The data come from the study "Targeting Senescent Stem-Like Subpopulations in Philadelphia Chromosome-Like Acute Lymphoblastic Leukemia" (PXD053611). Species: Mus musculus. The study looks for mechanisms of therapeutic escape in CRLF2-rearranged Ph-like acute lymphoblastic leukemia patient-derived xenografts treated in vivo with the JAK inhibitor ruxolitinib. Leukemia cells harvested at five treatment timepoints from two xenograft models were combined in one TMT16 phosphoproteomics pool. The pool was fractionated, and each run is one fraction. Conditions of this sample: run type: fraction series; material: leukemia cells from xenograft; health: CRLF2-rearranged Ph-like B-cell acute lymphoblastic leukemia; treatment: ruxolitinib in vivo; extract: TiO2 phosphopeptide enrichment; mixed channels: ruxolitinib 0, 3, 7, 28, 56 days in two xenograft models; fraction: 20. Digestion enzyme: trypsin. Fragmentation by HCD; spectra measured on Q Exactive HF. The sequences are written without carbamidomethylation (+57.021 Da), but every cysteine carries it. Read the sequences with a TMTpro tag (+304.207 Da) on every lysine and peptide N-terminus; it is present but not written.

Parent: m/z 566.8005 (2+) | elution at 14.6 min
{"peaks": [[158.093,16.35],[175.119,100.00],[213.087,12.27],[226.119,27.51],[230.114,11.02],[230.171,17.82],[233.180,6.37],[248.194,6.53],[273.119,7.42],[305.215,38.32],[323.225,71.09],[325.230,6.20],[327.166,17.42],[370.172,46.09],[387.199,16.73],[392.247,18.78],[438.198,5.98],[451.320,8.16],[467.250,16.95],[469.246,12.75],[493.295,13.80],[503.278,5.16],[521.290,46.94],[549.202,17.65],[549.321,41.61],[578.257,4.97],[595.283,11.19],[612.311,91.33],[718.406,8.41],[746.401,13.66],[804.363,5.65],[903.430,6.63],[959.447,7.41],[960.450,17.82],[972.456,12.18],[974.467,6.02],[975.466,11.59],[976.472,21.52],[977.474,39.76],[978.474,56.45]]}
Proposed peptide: SEPQPDR, 0.95
Mods: only the fixed ones
Chemical formula: C41[13C]7H78N12[15N]2O17
Monoisotopic mass: 1131.5845 Da
Cleavages seen: 4 of 6
Protein: Proliferation marker protein Ki-67 (Mki67, E9PVX6)
Location: 250-256
Organism: Mus musculus
Observed mass: 1131.586 Da
Residues the ladder does not order: P3-Q4, P5-D6
Identified fragments: y1 at 175.12 | y5 at 612.31 | b2 at 521.29 | y3-NH3 at 370.17 | whole tag at 305.22 | PQ internal at 226.12 | b1 at 392.25 | y3 at 387.20 | y1-NH3 at 158.09 | a2 at 493.30 | b4 at 746.40 | PD internal at 213.09 | y5-NH3 at 595.28 | a4 at 718.41 | y2-NH3 at 273.12 | PQPD internal at 438.20 | b2-H2O at 503.28